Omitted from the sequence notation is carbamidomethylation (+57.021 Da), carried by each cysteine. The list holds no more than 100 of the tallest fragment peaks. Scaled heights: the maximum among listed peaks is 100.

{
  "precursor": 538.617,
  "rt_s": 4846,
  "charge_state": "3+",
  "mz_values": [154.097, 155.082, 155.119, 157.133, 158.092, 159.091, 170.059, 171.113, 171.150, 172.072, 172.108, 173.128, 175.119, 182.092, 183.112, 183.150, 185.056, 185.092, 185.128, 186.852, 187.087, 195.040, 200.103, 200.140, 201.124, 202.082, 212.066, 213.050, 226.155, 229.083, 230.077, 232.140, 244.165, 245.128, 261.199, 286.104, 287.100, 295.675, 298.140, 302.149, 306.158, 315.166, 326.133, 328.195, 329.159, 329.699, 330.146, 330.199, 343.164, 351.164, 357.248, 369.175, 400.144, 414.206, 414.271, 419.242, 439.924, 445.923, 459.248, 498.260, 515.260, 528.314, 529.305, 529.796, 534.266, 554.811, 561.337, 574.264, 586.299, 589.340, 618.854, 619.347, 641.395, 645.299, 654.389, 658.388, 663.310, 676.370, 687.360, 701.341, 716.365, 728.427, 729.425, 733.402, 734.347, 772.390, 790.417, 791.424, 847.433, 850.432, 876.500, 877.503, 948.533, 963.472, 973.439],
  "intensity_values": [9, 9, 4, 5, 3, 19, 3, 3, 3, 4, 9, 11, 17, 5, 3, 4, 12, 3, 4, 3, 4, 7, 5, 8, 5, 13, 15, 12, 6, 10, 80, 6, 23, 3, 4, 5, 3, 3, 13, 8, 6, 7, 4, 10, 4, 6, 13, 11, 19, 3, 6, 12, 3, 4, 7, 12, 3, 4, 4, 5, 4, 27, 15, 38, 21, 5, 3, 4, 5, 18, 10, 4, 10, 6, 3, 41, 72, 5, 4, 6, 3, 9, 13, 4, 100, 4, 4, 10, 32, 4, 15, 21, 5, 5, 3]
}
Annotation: 244.165 is y2; 357.248 is y3; 528.314 is y5; 641.395 is y6; 728.427 is y7; 200.140 is b2; 515.260 is b4; 586.299 is b5; 772.390 is b6; 973.439 is b8; 226.155 is y2-H2O; 183.112 is b2-NH3; 159.091 is imm. W
Putative peptide: AKWEAWNSLGNLPK
Assignment confidence: 0.90
Also possible: nothing close
Chemical formula: C75H112N20O20; Residues the ladder does not order: A1-K2, W3-E4, G10-N11, P13-K14

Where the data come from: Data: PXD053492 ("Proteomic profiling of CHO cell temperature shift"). Taxonomy: Cricetulus griseus. Enzyme used for proteolysis: trypsin. The instrument in this experiment was Orbitrap Eclipse; ions were fragmented by HCD.